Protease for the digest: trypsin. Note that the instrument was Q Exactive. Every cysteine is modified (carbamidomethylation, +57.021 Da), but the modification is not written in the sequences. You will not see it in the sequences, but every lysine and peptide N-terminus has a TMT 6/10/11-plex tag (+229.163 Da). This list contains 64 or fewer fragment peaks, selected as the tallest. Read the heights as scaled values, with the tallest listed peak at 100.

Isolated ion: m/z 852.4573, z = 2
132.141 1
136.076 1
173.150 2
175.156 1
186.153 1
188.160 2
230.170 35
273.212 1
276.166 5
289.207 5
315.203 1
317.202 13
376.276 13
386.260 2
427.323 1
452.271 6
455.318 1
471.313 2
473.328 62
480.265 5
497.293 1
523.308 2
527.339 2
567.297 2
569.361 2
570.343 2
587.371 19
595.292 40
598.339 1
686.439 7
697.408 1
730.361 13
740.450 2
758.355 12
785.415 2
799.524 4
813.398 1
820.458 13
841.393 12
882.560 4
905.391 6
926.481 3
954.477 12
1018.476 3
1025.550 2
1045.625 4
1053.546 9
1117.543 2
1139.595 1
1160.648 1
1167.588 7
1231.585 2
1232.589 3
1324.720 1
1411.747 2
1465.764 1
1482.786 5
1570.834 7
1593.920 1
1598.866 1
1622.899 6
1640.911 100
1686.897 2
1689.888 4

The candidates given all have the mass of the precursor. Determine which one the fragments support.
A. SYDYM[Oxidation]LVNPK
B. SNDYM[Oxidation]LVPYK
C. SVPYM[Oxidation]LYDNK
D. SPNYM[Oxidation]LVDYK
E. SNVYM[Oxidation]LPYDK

The answer is A. The matched b and y ions number 13 for A, 2 for B, 2 for C, 2 for D and 2 for E.

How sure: very strong
Ion assignments: y_1 +K (376.276); y_2 +P (473.328); y_3 +N (587.371); y_4 +V (686.439); y_5 +L (799.524); b_1 +S (317.202); b_2 +Y (480.265); b_3 +D (595.292); b_4 +Y (758.355); b_5 +M[Oxidation] (905.391); b_6 +L (1018.476); b_7 +V (1117.543); b_8 +N (1231.585); y_2-H2O (455.318); y_3-H2O (569.361); y_3-NH3 (570.343); y_6-CH4SO (882.560); y_7-CH4SO (1045.625); y_8-CH4SO (1160.648); b_5-CH4SO (841.393); b_6-CH4SO (954.477); b_7-CH4SO (1053.546); b_8-CH4SO (1167.588); a_1 (289.207); a_2 (452.271); a_3 (567.297); a_4 (730.361); p-CH4SO²⁺ (820.458); immonium Y (136.076); cleaved tag (230.170)